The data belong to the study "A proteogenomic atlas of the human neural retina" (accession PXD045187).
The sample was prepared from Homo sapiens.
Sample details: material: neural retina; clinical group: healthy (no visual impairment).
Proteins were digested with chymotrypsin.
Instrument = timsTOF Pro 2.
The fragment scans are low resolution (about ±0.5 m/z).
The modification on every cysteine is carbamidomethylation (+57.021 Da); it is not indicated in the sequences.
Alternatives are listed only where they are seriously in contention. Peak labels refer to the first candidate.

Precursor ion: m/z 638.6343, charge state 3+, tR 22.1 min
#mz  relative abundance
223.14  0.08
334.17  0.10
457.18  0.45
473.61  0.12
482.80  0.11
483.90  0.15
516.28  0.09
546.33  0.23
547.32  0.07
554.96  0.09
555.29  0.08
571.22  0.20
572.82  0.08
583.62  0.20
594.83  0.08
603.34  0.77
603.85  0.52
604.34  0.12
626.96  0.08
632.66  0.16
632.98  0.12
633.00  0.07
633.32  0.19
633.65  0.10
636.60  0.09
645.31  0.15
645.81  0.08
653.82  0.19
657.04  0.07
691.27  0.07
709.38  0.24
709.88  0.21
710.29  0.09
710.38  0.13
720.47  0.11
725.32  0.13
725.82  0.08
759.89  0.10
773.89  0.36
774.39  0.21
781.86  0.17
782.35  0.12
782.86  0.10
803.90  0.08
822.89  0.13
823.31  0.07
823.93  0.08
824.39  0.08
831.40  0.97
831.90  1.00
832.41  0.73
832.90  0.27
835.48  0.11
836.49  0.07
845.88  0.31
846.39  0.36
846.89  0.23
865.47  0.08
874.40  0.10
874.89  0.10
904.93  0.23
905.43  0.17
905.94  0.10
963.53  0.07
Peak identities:
m/z 823.31: y7
m/z 720.47: b6
m/z 835.48: b7 +D
m/z 963.53: b8 +Q
m/z 546.33: b9²⁺ +Q
m/z 603.34: b10²⁺ +N
m/z 773.89: b13²⁺ +PDE
m/z 831.40: b14²⁺ +D
m/z 904.93: b15²⁺ +F
m/z 691.27: y6-H2O
m/z 709.38: y6 or b12²⁺
m/z 632.66: p-H2O³⁺
m/z 836.49: b7 13C
Interpretation: THVRLLDQQNPDEDFS
Match confidence: almost certain
Chemical formula: C81H124N24O30
Precursor mass error: -5.5 ppm
Matched intensity: 28%
Cleavages seen: 8 of 15
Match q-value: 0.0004
Source protein: Adapter molecule crk (CRK, P46108)
Residues: 289-304
Measured neutral mass: 1912.881 Da
Order not shown by the fragments: T1-L6, P11-E13